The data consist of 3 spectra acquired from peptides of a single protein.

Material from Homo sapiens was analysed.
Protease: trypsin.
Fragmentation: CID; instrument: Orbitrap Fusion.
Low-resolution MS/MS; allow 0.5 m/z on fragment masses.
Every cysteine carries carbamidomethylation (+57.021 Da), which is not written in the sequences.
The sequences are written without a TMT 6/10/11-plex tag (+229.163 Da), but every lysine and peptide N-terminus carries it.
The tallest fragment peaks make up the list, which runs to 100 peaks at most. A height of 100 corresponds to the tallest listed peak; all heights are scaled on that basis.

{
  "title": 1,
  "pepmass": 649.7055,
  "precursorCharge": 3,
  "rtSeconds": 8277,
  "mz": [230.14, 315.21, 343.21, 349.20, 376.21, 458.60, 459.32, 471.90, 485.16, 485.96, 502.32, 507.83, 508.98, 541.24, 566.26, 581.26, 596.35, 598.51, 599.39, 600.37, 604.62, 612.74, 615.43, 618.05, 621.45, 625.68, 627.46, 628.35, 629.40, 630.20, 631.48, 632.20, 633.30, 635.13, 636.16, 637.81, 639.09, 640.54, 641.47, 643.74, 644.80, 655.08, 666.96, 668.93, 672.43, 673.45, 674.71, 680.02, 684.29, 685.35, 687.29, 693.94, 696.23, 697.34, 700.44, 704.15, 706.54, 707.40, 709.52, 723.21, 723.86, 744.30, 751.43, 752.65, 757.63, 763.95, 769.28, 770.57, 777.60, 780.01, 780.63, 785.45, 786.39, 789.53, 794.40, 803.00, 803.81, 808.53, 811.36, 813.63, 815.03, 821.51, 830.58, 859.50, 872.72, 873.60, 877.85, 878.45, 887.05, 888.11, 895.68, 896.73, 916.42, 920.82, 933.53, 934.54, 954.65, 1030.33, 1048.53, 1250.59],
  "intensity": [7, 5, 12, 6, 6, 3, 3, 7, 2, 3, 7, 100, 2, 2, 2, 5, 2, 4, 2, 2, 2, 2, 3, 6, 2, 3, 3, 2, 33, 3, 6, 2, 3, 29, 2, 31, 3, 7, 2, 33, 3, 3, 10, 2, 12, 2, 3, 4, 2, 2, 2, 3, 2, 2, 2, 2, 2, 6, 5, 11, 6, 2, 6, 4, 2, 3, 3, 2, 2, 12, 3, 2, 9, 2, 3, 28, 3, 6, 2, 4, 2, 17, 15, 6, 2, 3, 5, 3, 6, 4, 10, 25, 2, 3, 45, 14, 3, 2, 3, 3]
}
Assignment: LPTRAMDFNGILTIR
Match probability: 0.99
Annotation: b7++ = 507.83 | y8 = 933.53 | parent-H2O+++ = 643.74 | b9-H2O++ = 629.40 | y14++ = 803.00 | b13-H2O++ = 821.51 | b13++ = 830.58 | y8 iso1 = 934.54 | b12++ = 780.01 | y6 = 672.43 | b1 = 343.21 | b11++ = 723.21 | b10++ = 666.96 | y7 = 786.39 | y4 = 502.32 | b5-NH3 = 751.43 | b14++ = 887.05 | a1 = 315.21 | y5 = 615.43 | y9 = 1048.53 | y11 = 1250.59 | y6 iso1 = 673.45

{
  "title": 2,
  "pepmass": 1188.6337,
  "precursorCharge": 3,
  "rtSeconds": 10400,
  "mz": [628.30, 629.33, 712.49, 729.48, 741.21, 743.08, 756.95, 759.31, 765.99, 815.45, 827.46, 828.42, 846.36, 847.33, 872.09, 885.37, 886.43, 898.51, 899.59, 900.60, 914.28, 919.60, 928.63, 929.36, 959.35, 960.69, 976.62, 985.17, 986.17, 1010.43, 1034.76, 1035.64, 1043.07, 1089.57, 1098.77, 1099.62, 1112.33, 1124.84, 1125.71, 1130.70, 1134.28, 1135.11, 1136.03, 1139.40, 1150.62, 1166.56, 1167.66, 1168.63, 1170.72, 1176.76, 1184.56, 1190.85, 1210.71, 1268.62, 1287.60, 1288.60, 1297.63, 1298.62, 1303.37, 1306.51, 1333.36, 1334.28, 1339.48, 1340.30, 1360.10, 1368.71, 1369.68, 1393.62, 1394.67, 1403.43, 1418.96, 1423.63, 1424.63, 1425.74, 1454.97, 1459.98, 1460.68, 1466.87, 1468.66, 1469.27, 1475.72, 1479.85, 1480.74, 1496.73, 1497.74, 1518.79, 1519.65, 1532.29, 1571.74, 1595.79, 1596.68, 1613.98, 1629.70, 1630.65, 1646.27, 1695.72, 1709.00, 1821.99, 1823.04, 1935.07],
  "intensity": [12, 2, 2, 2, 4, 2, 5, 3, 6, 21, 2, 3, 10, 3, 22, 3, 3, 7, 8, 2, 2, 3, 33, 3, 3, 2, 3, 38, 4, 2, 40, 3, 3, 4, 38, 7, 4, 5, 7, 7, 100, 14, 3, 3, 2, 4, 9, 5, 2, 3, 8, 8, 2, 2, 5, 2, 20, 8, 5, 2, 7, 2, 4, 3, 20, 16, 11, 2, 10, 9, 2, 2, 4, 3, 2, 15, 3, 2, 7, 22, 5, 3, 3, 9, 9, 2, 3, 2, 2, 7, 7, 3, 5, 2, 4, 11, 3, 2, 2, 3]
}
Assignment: CTATNAAGTTQSHVLLLVQALPQISMPQEVR
Match probability: 0.99
Annotation: b20++ = 1134.28 | b18++ = 1034.76 | b19++ = 1098.77 | b17++ = 985.17 | b16++ = 928.63 | b26++ = 1469.27 | b15++ = 872.09 | b14++ = 815.45 | b24++ = 1360.10 | y11 = 1297.63 | y12 = 1368.71 | b26-H2O++ = 1459.98 | y5 = 628.30 | b30++ = 1695.72 | y12 iso1 = 1369.68 | y7 = 846.36 | y13 iso1 = 1497.74 | b25++ = 1403.43 | y13 = 1496.73 | y10 = 1184.56 | y11 iso1 = 1298.62 | y14 iso1 = 1596.68 | y14 = 1595.79 | b14 = 1629.70 | y10-H2O = 1166.56 | y7 iso1 = 847.33 | y15 = 1709.00 | y7-H2O = 828.42 | y17 = 1935.07 | y16 = 1821.99 | y16 iso1 = 1823.04 | y5 iso1 = 629.33 | b11 = 1306.51 | b14 iso1 = 1630.65 | b12 = 1393.62

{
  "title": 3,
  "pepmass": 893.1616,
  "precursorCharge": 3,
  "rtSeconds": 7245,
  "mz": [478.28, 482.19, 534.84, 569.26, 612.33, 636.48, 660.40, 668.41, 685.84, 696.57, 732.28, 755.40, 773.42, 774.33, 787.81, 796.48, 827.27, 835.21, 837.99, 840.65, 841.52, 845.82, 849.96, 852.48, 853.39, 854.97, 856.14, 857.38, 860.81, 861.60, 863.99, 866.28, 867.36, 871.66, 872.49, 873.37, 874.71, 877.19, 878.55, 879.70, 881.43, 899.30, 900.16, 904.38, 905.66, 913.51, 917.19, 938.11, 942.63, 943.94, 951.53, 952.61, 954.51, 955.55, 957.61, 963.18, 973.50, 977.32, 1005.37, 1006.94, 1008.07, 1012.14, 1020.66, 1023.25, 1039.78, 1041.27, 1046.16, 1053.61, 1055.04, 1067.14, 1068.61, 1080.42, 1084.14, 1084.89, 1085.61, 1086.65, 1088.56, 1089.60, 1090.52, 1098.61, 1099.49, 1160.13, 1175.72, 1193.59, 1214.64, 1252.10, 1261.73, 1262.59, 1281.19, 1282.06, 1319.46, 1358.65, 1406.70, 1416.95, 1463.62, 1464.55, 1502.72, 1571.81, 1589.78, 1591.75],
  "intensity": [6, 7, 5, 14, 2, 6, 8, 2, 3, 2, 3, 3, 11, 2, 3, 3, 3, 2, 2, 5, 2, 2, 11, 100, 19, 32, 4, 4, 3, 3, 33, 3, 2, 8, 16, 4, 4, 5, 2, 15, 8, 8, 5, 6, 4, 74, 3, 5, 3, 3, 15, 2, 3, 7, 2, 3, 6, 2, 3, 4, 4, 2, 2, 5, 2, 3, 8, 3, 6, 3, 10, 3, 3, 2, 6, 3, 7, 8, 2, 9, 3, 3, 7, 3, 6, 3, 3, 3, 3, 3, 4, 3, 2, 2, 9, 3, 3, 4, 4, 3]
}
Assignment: ETSLIVTIQGSGSSHVPSVSPPIR
Match probability: 0.99
Annotation: y8 = 852.48 | b16++ = 913.51 | b15++ = 863.99 | b15-H2O++ = 854.97 | y8 iso1 = 853.39 | b6 = 872.49 | y9 = 951.53 | y5 = 569.26 | b5 = 773.42 | b8-H2O = 1068.61 | b20++ = 1098.61 | y15 = 1463.62 | b19-H2O++ = 1046.16 | y10 = 1088.56 | y4 = 482.19 | b7-H2O = 955.55 | b19++ = 1055.04 | b7 = 973.50 | b9 = 1214.64 | b14 = 1589.78 | b6 iso1 = 873.37 | y16++ = 796.48 | b11 = 1358.65 | y23++ = 1160.13 | y16 = 1591.75 | b13 = 1502.72 | y12 = 1262.59 | y15 iso1 = 1464.55 | y9 iso1 = 952.61 | y6 = 668.41 | y14 = 1406.70 | b5 iso1 = 774.33

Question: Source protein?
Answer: Basement membrane-specific heparan sulfate proteoglycan core protein (HSPG2, P98160).